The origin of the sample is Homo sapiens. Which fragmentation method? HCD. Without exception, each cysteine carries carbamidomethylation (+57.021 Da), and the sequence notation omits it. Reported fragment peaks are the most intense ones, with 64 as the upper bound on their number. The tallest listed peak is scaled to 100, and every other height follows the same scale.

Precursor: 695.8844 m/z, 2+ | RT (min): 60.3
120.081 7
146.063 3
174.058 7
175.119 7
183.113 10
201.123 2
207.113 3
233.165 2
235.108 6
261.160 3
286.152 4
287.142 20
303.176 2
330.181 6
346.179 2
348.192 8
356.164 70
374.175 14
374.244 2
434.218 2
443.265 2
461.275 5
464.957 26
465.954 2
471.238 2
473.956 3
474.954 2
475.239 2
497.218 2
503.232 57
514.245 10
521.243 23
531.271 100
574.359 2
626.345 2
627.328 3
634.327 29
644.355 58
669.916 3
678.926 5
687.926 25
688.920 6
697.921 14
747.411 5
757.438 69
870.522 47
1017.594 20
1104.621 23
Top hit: (ac)-MISFLILPMQR
Confidence: 85%
Runners-up: (ac)-MLSFLILPMQR [15%]
Chemical formula: C64H107N15O15S2
Precursor error: +2.2 ppm
Matched intensity: 87%
Backbone bonds with an ion: 10 of 10
Measured neutral mass: 1389.754 Da
Order not fixed by the main ion series: none
Interpreted peaks (first sequence): [(120.08, "immonium F"), (146.06, "a_1"), (174.06, "b_1"), (175.12, "y_1"), (183.11, "internal IS-H2O"), (201.12, "internal IS"), (207.11, "internal SF-CO"), (233.17, "internal FL-CO"), (235.11, "internal SF"), (261.16, "internal FL"), (286.15, "y_2-NH3"), (287.14, "b_2"), (303.18, "y_2"), (330.18, "internal ISF-H2O"), (346.18, "a_3"), (348.19, "internal ISF"), (356.16, "b_3-H2O"), (374.18, "b_3"), (374.24, "internal FLI"), (434.22, "y_3"), (461.28, "internal ISFL"), (503.23, "b_4-H2O"), (514.25, "y_4-NH3"), (521.24, "b_4"), (531.27, "y_4"), (627.33, "y_5-NH3"), (634.33, "b_5"), (644.36, "y_5"), (747.41, "b_6"), (757.44, "y_6"), (870.52, "y_7"), (1017.59, "y_8"), (1104.62, "y_9")]